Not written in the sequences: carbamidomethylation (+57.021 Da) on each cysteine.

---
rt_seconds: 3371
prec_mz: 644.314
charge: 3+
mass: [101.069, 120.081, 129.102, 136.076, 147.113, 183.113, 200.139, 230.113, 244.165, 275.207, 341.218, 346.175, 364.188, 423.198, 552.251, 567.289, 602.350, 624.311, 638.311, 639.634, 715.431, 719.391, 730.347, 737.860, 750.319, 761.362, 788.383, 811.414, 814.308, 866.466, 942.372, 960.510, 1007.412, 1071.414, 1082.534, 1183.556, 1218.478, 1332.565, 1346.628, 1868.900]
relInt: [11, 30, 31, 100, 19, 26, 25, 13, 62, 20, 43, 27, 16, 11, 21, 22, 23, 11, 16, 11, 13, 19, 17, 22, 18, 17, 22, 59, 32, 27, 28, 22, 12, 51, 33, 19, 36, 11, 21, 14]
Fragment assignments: 120.081 imm. F; 129.102 y1-H2O; 136.076 imm. Y; 147.113 y1; 200.139 a2; 230.113 internal GAT; 275.207 y2; 567.289 b7-H2O; 638.311 precursor-H2O(3+); 719.391 y6; 730.347 b8-H2O; 737.860 y13(2+); 788.383 y14(2+); 866.466 y7; 1082.534 y9; 1346.628 y11
Peptide: QVGATGAYTSEFSELDKK (0.90)
Modifications: none
Monoisotopic mass: 1929.9320 Da
Bond coverage: 8 of 17
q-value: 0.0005
Protein match: Laminin subunit beta-1 (LanB1, P11046)
Precursor neutral mass: 1929.920 Da
Order not fixed by the main ion series: Q1-A4, G6-A7, Y8-T9, S10-E11, S13-D16
Likely interfering peptide: REEHM[Oxidation]DQEFISASLPK, charge 3, m/z 644.98; its peaks: 244.165 y2; 552.251 b4; 602.350 y6; 715.431 y7; 942.372 b7; 1071.414 b8; 1218.478 b9

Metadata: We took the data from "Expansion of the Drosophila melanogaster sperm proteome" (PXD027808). The sample derives from Drosophila melanogaster. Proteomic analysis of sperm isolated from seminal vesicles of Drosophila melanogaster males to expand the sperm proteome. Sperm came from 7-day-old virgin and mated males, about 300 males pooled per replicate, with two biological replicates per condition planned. Sample details: strain: w1118; material: sperm from seminal vesicles; time: 7 days old; medium: cornmeal medium. Protein digestion was performed with trypsin. Tandem mass spectra were obtained on Q Exactive.